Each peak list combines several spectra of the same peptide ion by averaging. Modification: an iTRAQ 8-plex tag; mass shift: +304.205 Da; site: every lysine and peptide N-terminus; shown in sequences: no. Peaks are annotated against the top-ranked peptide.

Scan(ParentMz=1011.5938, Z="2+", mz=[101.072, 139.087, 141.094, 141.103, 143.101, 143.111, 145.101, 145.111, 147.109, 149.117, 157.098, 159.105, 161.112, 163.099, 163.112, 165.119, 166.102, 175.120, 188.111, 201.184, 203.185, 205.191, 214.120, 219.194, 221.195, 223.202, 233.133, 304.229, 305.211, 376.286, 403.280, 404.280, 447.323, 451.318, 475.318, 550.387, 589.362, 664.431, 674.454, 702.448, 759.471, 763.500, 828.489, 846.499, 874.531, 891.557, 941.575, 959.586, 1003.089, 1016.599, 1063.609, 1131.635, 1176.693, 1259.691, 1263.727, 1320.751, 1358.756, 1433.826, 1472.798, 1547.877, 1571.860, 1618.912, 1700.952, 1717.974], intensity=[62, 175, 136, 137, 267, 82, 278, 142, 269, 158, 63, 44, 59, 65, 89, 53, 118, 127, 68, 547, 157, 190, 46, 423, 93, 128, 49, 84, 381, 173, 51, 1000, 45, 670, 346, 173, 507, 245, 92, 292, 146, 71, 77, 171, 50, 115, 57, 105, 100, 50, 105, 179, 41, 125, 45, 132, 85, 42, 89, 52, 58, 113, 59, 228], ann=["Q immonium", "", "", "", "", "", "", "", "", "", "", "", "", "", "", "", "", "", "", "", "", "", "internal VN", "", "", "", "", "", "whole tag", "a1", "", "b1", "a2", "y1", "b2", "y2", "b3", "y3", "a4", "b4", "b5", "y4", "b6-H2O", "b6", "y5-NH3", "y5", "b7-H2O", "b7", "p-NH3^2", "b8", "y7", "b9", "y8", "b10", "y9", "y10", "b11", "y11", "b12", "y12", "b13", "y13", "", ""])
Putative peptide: VANLGSLGDQVNVK - 99%
Modifications: only the fixed ones
Elemental formula: C74[13C]14H152N24[15N]2O27
Share of listed intensity explained: 58%
From protein: Large ribosomal subunit protein bL9 (rplI, P0A7R1)
Stretches of unproven order: none

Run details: organism=Escherichia coli. Dissociation method: HCD.